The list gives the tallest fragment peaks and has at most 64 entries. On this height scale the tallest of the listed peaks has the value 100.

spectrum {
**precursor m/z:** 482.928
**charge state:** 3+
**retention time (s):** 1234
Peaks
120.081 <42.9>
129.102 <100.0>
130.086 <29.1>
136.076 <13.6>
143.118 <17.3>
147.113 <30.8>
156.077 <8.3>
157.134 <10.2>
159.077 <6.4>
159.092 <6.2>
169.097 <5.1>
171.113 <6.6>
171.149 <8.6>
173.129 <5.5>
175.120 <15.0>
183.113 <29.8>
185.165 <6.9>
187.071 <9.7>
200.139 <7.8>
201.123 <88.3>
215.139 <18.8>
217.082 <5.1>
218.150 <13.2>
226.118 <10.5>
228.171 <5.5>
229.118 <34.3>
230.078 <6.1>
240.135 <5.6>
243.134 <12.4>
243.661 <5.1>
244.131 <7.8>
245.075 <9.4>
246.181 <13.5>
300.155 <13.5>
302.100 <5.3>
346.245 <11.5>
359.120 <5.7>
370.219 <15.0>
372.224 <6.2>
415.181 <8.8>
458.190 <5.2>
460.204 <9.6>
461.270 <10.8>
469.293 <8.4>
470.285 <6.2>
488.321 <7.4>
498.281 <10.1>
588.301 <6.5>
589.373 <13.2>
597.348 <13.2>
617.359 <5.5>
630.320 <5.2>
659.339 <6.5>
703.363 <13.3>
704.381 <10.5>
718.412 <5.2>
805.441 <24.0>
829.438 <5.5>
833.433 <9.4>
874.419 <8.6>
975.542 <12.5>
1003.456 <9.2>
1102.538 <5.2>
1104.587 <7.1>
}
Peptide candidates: {"VNRVQFGGDEVVK": "99%"}
Molecular formula: C63H103N19O20
Matched intensity: 35%
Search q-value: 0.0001
Observed mass: 1445.762 Da
Residues whose order the peaks leave open: V1-R3, G7-E10
Peaks accounted for: 129.10 = y1-18, 120.08 = immonium F, 147.11 = y1, 130.09 = y1-17, 370.22 = b3, 246.18 = y2, 703.36 = y7, 597.35 = b5, 498.28 = NRVQ internal, 469.29 = b4, 230.08 = GGD internal, 359.12 = GGDE internal, 173.13 = y3^2, 228.17 = y2-18, 302.10 = GDE internal, 1102.54 = b10

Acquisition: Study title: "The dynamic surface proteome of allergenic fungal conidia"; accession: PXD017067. Sample details: organism: Alternaria alternata; material: resting conidia. Proteolysis: trypsin. What were the spectra measured on? Q Exactive.